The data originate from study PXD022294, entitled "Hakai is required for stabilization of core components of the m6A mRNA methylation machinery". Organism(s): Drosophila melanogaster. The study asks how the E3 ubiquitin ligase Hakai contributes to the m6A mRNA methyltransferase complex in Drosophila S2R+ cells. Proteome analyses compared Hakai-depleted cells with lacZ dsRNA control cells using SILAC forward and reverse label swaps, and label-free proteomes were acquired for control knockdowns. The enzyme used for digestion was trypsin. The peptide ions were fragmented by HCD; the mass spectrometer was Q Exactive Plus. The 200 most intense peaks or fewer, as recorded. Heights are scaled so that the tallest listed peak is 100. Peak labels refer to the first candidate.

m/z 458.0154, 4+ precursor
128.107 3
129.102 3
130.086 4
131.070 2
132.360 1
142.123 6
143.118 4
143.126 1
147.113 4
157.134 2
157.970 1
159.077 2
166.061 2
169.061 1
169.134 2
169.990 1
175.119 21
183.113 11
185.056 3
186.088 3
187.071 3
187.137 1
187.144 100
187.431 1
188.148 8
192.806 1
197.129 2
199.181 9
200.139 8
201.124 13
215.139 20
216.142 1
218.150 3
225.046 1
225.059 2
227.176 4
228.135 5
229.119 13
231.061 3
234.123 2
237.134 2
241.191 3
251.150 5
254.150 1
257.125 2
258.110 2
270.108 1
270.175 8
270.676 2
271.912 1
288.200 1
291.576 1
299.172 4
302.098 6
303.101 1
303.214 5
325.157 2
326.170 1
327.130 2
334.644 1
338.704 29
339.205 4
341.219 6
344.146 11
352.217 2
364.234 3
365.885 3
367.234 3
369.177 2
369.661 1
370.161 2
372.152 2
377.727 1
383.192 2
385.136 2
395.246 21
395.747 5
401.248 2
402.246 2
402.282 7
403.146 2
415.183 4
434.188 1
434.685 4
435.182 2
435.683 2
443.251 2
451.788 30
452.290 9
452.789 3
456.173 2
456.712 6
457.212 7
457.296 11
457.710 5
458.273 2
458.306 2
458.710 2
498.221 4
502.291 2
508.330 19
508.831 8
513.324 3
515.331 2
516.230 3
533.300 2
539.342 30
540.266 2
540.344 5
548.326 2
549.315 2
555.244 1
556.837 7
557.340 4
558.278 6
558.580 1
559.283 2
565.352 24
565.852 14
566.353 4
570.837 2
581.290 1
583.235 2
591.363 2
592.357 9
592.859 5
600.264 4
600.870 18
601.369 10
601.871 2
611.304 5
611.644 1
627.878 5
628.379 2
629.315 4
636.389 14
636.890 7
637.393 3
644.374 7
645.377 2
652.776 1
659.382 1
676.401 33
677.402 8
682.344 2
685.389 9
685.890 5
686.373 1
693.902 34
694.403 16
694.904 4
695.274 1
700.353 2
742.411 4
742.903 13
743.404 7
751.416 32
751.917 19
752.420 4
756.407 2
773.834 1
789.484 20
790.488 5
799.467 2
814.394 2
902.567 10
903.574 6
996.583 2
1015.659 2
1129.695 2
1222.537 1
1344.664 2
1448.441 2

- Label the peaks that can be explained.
  - y1 +R, 175.12
- y2 +K, 303.21
- y3 +V, 402.28
- y4 +H, 539.34
- y4^2, 270.18
- y5 +H, 676.40
- y5^2, 338.70
- y6 +I, 789.48
- y6^2, 395.25
- y7 +L, 902.57
- y7^2, 451.79
- y8 +L, 1015.66
- y8^2, 508.33
- y9 +N, 1129.70
- y9^2, 565.35
- y10^2 +A, 600.87
- y11^2 +A, 636.39
- y12^2 +D, 693.90
- y13^2 +D, 751.42
- b2 +TI, 215.14
- b4 +LD, 443.25
- b5 +D, 558.28
- b6 +A, 629.32
- b7 +A, 700.35
- b8 +N, 814.39
- y9-NH3^2, 556.84
- y10-NH3^2, 592.36
- y11-NH3^2, 627.88
- y12-NH3^2, 685.39
- y13-H2O^2, 742.41
- y13-NH3^2, 742.90
- b2-H2O, 197.13
- b5-H2O, 540.27
- b6-H2O, 611.30
- b7-H2O, 682.34
- a2, 187.14
- int DA-CO, 159.08
- int AN, 186.09
- int DA, 187.07
- int IL-CO, 199.18
- int NL-CO, 200.14
- int LD-CO, 201.12
- int IL, 227.18
- int NL, 228.14
- int LD, 229.12
- int DD, 231.06
- int HV, 237.13
- int IH, 251.15
- int AAN, 257.13
- int DAA, 258.11
- int ANL, 299.17
- int DDA, 302.10
- int NLL, 341.22
- int LDD, 344.15
- int LIH, 364.23
- int DAAN, 372.15
- int LDDA, 415.18
- int HHVK, 502.29
- a2 13C, 188.15
- b2 13C, 216.14
- y4^2 13C, 270.68
- int DDA 13C, 303.10
- y5^2 13C, 339.21
- y6^2 13C, 395.75
- y7^2 13C, 452.29
- y7^2 13C2, 452.79
- y8^2 13C, 508.83
- y4 13C, 540.34
- y9-NH3^2 13C, 557.34
- b5 13C, 559.28
- y9^2 13C, 565.85
- y9^2 13C2, 566.35
- y10-NH3^2 13C, 592.86
- y10^2 13C, 601.37
- y10^2 13C2, 601.87
- y11-NH3^2 13C, 628.38
- y11^2 13C, 636.89
- y11^2 13C2, 637.39
- y5 13C, 677.40
- y12-NH3^2 13C, 685.89
- y12^2 13C, 694.40
- y12^2 13C2, 694.90
- y13-NH3^2 13C, 743.40
- y13^2 13C, 751.92
- y13^2 13C2, 752.42
- y6 13C, 790.49
- y7 13C, 903.57

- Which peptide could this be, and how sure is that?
  TILDDAANLLIHHVKR - 99%

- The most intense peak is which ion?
  m/z 187.144 is labelled a2, which refers to the first 2 residues (TI), charge 1+, minus CO.